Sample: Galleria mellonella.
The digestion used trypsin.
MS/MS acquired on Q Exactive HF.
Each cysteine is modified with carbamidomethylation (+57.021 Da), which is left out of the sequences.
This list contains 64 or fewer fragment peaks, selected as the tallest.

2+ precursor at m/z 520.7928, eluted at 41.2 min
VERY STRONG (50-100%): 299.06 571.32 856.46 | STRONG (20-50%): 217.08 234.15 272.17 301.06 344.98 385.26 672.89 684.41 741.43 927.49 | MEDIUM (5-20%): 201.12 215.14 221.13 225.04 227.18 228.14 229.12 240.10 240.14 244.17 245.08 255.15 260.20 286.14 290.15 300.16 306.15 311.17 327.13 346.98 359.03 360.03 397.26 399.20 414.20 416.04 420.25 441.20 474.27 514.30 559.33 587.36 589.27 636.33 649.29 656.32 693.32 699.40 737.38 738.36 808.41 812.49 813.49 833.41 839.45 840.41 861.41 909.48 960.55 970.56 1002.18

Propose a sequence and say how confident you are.
LAN[Deamidated]GLGEIPR
Chance of being right: 99%
Competing matches: nothing close

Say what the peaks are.
- 856.46: y(8)
- 571.32: y(5)
- 741.43: y(7)
- 927.49: y(9)
- 272.17: y(2)
- 385.26: y(3)
- 684.41: y(6)
- 255.15: y(2)-17
- 656.32: b(7)
- 286.14: N[Deamidated]GL internal
- 909.48: y(9)-18
- 514.30: y(4)
- 228.14: GLG internal
- 300.16: b(3)

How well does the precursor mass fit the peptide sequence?
+4.6 ppm, based on a calculated m/z of 520.7904.

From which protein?
Arylphorin (LOC113516268, Q24995), residues 282 to 291.

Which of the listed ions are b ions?
b3 and b7.